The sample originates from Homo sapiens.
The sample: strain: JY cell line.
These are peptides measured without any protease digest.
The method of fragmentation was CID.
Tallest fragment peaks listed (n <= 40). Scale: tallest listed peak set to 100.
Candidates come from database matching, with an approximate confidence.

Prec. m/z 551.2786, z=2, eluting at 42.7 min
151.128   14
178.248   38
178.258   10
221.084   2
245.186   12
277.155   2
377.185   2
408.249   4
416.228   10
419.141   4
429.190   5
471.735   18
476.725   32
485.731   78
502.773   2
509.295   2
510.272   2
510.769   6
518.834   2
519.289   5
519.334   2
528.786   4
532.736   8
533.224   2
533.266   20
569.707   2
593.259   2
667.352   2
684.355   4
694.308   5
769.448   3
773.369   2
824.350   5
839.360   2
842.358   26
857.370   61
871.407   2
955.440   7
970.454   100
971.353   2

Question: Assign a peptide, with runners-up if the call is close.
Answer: KTM[+15.9949]TDTYLL
Confidence: 99%
Lower-ranked matches: none

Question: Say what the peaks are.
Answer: y2 at 245.19 | y3 at 408.25 | y4 at 509.30 | b3 at 377.19 | b5 at 593.26 | b6 at 694.31 | b7 at 857.37 | b7++ at 429.19 | b8 at 970.45 | b8++ at 485.73 | y8-H2O at 955.44 | b7-H2O at 839.36 | b8-H2O++ at 476.73 | internal-YL at 277.16

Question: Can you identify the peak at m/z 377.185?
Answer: Assignment for m/z 377.185: b3, i.e. the first 3 residues (KTM), charge 1+.

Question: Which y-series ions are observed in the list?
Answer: y2, y3 and y4.

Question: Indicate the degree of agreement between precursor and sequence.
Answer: Error in ppm: +0.3 (calculated m/z 551.2785).

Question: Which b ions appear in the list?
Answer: b3, b5, b6, b7 and b8.